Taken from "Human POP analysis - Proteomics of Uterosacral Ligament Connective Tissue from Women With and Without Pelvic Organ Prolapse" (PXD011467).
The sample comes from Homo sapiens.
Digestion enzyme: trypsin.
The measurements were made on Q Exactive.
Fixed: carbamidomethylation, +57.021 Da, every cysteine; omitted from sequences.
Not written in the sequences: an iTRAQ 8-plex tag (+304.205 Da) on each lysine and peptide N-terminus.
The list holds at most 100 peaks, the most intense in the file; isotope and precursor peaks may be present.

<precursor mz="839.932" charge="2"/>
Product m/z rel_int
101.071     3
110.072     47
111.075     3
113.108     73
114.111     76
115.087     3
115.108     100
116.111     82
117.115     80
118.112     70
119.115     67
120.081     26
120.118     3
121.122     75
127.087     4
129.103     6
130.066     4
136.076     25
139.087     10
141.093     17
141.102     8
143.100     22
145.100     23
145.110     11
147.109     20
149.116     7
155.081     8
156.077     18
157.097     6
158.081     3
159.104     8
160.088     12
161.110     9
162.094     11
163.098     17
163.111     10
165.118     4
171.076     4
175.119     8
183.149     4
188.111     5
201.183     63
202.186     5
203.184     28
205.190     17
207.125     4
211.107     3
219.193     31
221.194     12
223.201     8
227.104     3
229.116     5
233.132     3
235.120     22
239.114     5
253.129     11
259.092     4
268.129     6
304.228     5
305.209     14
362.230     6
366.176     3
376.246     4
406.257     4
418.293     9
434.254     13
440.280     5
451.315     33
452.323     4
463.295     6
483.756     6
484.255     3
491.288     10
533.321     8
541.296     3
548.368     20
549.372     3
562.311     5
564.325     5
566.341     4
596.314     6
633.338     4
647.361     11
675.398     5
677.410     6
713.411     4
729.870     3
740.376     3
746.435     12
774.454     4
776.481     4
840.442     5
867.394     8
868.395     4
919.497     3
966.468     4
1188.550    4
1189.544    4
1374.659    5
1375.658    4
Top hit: WCTDVFDK
Conf.: 0.90
Other possibilities: none close
Modifications: only the fixed ones | Elemental formula: C62[13C]14H115N17[15N]2O21S | Monoisotopic mass: 1677.8646 Da | From protein: Heat shock 70 kDa protein 12A (HSPA12A, O43301) | Position in protein: 563-570 | Protein's organism: Homo sapiens
Marked peaks:
451.315  y1
566.341  y2
713.411  y3
491.288  b1
867.394  b4
966.468  b5
463.295  a1
305.209  cleaved tag
113.108  tag reporter
114.111  tag reporter
115.108  tag reporter
116.111  tag reporter
117.115  tag reporter
118.112  tag reporter
119.115  tag reporter
120.118  tag reporter
121.122  tag reporter
868.395  b4 M+1